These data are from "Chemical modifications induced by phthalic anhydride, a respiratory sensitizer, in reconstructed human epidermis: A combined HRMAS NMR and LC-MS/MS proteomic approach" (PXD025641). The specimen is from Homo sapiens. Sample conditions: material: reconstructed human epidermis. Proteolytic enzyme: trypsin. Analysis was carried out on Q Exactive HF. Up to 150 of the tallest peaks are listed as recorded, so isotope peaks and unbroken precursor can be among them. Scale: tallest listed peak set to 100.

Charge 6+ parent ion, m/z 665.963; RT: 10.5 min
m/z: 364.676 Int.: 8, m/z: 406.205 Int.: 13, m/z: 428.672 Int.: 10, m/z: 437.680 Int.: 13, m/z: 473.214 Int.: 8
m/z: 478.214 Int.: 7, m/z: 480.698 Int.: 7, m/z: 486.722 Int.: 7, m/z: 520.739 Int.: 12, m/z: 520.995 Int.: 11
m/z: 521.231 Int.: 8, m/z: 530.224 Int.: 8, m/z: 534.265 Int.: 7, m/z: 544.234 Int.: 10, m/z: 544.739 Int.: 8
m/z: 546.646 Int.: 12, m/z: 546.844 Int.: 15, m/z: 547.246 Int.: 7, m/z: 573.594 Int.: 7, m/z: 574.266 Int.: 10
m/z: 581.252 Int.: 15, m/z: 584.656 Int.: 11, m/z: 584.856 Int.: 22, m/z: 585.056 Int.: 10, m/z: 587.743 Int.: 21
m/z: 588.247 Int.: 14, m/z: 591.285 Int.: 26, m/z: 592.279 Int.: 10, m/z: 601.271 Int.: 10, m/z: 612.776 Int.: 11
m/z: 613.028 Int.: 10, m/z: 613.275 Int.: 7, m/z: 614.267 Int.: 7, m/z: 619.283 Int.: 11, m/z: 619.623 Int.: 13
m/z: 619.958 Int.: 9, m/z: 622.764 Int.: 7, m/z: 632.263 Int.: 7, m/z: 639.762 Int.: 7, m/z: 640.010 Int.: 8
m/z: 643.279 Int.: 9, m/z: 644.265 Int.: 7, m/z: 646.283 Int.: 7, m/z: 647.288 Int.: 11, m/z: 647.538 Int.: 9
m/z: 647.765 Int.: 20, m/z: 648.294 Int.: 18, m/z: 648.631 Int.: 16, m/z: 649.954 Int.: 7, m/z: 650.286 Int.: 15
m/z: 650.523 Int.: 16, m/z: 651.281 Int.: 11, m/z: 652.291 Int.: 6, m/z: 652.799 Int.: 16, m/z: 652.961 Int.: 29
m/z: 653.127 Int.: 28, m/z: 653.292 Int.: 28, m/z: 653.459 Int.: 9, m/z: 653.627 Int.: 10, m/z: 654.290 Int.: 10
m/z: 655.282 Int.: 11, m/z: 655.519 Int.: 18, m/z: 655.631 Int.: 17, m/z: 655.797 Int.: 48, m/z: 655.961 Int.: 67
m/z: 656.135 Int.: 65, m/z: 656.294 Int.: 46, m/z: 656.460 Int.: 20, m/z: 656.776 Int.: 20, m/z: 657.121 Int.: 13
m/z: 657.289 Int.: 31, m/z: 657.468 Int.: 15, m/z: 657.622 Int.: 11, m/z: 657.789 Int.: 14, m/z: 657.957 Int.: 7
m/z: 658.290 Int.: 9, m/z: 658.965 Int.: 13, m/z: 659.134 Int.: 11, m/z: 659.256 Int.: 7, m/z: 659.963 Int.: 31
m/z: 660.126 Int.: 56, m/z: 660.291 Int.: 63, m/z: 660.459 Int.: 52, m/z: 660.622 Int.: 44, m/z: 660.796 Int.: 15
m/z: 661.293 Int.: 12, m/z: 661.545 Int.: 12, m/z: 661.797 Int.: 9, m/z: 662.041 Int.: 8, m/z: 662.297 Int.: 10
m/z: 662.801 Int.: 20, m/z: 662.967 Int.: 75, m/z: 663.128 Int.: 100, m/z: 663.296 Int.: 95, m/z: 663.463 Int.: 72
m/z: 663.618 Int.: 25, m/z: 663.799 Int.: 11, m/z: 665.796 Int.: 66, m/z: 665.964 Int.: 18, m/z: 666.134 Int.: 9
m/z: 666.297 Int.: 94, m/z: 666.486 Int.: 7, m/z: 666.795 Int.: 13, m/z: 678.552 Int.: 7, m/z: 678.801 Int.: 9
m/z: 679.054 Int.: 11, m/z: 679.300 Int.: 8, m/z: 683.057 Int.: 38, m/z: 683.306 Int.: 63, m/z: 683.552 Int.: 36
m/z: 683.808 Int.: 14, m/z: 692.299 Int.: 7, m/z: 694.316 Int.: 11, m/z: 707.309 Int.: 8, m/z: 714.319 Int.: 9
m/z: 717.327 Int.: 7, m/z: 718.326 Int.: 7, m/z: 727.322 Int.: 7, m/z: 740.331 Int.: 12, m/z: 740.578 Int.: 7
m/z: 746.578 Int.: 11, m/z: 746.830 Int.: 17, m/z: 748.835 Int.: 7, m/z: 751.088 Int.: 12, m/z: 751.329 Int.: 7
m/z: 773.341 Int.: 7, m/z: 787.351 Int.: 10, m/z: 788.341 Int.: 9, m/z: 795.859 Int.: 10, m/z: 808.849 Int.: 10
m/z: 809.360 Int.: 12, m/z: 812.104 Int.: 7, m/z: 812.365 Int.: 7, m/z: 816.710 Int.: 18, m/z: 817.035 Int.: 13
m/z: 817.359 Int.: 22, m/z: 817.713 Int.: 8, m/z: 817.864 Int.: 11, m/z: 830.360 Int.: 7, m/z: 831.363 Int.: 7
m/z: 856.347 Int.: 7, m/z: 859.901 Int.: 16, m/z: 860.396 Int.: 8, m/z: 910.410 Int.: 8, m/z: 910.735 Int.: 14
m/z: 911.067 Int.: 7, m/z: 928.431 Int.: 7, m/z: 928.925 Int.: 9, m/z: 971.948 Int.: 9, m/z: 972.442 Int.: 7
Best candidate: QGSHHEQSVDRSGHSGSHHSHTTSQGRSDASHGQSGSR with an M+1 precursor
Certainty: medium
Runners-up: Q[+0.9840]GSHHEQSVDRSGHSGSHHSHTTSQGRSDASHGQSGSR (very low)
Protein match: Filaggrin (FLG, P20930); Position in protein: 1177-1214; Organism: Homo sapiens; Precursor neutral mass: 3989.734 Da (M+1 peak)
Assignments (top candidate): 406.205 y4, 534.265 y5 +Q, 591.285 y6 +G, 364.676 y7++ +H, 809.360 y16++, 859.901 y17++ +T, 573.594 y17+++, 928.431 y18++ +H, 619.283 y18+++, 971.948 y19++ +S, 648.294 y19+++, 816.710 y24+++, 910.410 y27+++ +SGH, 547.246 b5, 683.306 b19+++, 574.266 y6-NH3, 614.267 y12-NH3++, 659.256 b6-NH3, 437.680 b8-NH3++, 486.722 b9-H2O++, 544.234 b10-H2O++, 622.764 b11-NH3++, 694.316 b13-H2O++, 662.801 p-H2O^6, 662.967 p-NH3^6, 665.796 p^6, 544.739 b10-H2O++ isotope, 619.623 y18+++ isotope, 619.958 y18+++ 2nd isotope, 648.631 y19+++ isotope, 663.128 p-NH3^6 isotope, 663.296 p-NH3^6 2nd isotope, 663.463 p-NH3^6 3rd isotope, 665.964 p^6 isotope, 666.134 p^6 2nd isotope, 860.396 y17++ isotope, 928.925 y18++ isotope, 972.442 y19++ isotope